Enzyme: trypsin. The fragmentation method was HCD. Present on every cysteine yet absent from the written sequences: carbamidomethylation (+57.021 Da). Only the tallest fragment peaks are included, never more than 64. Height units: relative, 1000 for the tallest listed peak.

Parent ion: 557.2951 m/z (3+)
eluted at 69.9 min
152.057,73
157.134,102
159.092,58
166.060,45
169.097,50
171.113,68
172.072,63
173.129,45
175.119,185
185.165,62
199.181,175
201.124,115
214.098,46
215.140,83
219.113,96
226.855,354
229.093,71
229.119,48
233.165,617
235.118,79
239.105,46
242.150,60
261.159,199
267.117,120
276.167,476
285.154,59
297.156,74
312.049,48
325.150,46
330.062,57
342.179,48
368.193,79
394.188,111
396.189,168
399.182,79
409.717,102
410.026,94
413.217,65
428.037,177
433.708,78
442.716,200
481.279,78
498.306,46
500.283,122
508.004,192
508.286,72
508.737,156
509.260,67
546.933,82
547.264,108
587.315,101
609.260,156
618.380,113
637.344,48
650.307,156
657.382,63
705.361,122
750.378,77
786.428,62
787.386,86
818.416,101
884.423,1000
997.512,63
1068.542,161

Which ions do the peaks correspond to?
  175.119 y1
  276.167 y2
  650.307 y6
  394.188 y7^2
  884.423 y8
  442.716 y8^2
  997.512 y9
  1068.542 y10
  705.361 y14^2
  261.159 b2
  433.708 y8-H2O^2
  233.165 a2
  171.113 internal-LG
  172.072 internal-GN
  229.093 internal-GNG
  235.118 internal-PH
  242.150 internal-GIA
  285.154 internal-LGN
  342.179 internal-LGNG
  609.260 internal-PHGTTD

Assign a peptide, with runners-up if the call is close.
FLGNGIAIPHGTTDTR (0.99)